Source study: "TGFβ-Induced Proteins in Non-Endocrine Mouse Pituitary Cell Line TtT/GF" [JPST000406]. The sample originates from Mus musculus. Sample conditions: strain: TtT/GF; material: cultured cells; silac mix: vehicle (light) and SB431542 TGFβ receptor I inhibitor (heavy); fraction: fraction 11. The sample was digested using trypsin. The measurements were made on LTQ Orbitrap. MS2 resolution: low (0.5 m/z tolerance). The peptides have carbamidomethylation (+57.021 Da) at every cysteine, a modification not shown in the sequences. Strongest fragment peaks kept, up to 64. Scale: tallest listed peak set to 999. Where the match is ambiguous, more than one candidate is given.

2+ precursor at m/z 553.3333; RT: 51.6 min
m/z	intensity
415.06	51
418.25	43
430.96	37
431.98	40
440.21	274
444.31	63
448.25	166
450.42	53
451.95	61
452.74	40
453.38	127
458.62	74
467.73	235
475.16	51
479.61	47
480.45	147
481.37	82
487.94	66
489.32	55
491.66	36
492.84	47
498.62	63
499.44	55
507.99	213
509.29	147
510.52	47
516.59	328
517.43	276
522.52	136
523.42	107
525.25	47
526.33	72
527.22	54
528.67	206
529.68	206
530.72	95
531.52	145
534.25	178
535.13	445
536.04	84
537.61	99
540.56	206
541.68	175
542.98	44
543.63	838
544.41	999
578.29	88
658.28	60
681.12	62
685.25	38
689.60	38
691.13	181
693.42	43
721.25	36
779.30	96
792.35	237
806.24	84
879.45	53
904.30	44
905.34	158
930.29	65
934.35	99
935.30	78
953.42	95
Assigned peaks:
y4 448.25
y6 691.13
y7 792.35
y8 905.34
y8 2+ 453.38
b4 415.06
b6 658.28
b9 953.42
b5-H2O 525.25
b5-NH3 526.33
precursor-H2O 2+ 544.41
Interpretation: LSLTQDPVVK[Label:13C(6)]
Reliability: 0.98
Chemical formula: C43[13C]6H86N12O16; Cleavages seen: 5 of 9; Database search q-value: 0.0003; Protein: Heat shock 70 kDa protein 4L (Hspa4l, P48722); Residues: 758-767; Order not shown by the fragments: L1-S2, Q5-D6, P7-V9